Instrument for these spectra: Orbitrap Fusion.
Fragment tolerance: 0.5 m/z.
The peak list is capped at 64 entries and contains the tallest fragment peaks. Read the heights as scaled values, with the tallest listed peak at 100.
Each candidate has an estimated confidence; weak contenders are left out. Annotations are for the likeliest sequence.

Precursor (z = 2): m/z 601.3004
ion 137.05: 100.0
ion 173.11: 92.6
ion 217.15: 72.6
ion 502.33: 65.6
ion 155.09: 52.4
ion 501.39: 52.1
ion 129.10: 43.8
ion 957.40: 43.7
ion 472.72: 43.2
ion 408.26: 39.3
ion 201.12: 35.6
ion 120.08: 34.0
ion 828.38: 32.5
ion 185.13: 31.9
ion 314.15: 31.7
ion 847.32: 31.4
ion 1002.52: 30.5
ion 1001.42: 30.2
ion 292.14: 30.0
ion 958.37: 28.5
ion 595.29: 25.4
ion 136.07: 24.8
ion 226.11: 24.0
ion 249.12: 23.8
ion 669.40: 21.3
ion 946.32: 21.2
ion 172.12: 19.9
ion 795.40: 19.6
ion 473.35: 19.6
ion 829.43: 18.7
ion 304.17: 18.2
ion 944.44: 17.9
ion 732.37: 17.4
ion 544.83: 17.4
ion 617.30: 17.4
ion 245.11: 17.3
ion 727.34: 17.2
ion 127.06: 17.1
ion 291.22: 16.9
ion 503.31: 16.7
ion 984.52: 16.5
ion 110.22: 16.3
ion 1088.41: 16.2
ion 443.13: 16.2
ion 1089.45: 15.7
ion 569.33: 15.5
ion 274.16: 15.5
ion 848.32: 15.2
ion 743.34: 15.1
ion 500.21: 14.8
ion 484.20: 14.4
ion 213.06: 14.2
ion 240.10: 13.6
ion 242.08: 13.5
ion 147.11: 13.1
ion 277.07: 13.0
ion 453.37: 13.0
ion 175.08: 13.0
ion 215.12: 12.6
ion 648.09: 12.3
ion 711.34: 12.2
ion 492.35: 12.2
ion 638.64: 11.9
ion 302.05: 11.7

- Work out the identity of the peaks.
  m/z 137.05: y1-H2O
m/z 155.09: y1
m/z 173.11: a2
m/z 201.12: b2
m/z 240.10: b3-H2O
m/z 274.16: y2-H2O
m/z 292.14: y2
m/z 472.72: y8^2
m/z 484.20: y4-H2O
m/z 501.39: y9^2
m/z 502.33: y4
m/z 503.31: y4 iso1
m/z 544.83: y10^2
m/z 617.30: y5
m/z 732.37: y6
m/z 847.32: y7
m/z 848.32: y7 iso1
m/z 944.44: y8
m/z 1001.42: y9
m/z 1088.41: y10

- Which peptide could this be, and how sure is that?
  - LSGPDDDPLHK(+8.01) (0.99)

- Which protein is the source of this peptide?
  Dipeptidyl peptidase 9 (DPP9, Q86TI2), residues 577 to 587.

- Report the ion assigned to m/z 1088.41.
  m/z 1088.41 is due to y10, that is, the last 10 residues (SGPDDDPLHK), charge 1+.

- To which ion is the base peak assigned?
  m/z 137.05 is due to y1-H2O, that is, the last residue (K), charge 1+ after loss of water.